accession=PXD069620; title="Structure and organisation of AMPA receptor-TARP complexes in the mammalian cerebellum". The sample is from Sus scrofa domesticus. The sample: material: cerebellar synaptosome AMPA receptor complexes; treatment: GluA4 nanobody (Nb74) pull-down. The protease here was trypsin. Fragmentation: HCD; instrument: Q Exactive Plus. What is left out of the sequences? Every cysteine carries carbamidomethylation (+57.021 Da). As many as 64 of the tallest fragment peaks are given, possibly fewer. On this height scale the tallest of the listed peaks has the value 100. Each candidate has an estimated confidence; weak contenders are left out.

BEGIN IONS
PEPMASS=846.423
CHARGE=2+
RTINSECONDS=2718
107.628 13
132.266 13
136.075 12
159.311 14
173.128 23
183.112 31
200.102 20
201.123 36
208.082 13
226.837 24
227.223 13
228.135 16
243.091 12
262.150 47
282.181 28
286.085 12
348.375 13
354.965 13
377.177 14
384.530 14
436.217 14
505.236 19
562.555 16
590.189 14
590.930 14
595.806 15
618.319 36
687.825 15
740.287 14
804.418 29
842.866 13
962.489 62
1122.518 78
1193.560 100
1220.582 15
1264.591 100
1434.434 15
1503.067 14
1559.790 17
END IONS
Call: VTVQAACGTSVLQDSR (confidence 0.99)
PTMs: only the fixed ones
Molecular formula: C68H118N22O26S
Share of listed intensity explained: 67%
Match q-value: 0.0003
Annotated peaks: y12 1264.591; y11 1193.560; y10 1122.518; y9 962.489; y2 262.150; b2 201.123; y5 618.319; b2-H2O 183.112; y7 804.418; b3-H2O 282.181; a2 173.128; int QA 200.102; y4 505.236; int VQ 228.135; y13-H2O^2 687.825; y3 377.177